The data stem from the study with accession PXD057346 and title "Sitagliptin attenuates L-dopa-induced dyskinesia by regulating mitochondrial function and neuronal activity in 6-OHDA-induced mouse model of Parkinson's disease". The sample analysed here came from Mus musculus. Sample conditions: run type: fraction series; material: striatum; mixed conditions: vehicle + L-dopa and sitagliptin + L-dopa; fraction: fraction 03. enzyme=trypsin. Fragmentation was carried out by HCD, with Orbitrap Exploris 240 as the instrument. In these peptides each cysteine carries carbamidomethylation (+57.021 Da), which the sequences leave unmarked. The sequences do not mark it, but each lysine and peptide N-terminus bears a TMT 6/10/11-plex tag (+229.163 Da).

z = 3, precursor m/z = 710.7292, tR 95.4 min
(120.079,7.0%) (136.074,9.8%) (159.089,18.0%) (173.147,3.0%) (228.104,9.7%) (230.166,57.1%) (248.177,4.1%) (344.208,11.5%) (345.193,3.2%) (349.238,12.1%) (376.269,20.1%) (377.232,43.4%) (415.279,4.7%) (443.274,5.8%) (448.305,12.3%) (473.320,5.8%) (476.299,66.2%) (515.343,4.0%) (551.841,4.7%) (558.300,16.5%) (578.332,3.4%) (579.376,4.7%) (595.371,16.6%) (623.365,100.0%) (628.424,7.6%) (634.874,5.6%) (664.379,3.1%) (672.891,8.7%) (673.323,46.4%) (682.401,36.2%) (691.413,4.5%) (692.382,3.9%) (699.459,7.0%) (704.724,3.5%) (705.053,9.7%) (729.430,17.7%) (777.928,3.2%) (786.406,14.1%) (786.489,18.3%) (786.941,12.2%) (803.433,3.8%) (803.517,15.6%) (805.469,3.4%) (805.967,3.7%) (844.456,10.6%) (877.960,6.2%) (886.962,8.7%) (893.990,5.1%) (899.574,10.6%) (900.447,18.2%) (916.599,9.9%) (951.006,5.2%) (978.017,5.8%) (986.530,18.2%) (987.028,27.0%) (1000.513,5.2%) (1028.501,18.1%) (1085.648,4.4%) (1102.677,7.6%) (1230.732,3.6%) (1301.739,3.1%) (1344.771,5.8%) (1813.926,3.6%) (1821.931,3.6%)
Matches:
* NVN(deam)DLNQWLSALRK, 0.99
Modifications: deamidation on N3
Precursor mass error: -16.0 ppm
Cleavages seen: 10 of 13
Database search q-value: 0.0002
Species: Mus musculus
Precursor neutral mass: 2129.166 Da
Fragment assignments: 376.27 = y_1, 803.52 = y_5, 916.60 = y_6, 1102.68 = y_7, 551.84 = y_7++, 1230.73 = y_8, 1344.77 = y_9, 672.89 = y_9++, 729.43 = y_10++, 786.94 = y_11++, 844.46 = y_12++, 893.99 = y_13++, 344.21 = b_1, 443.27 = b_2, 558.30 = b_3, 673.32 = b_4, 786.41 = b_5, 900.45 = b_6, 1028.50 = b_7, 877.96 = b_13++, 515.34 = y_2-NH3, 628.42 = y_3-NH3, 699.46 = y_4-NH3, 786.49 = y_5-NH3, 899.57 = y_6-NH3, 1085.65 = y_7-NH3, 664.38 = y_9-NH3++, 415.28 = a_2, 1000.51 = a_7, 704.72 = prec-H2O+++, 705.05 = prec-NH3+++, 159.09 = imm(W), 230.17 = cleaved tag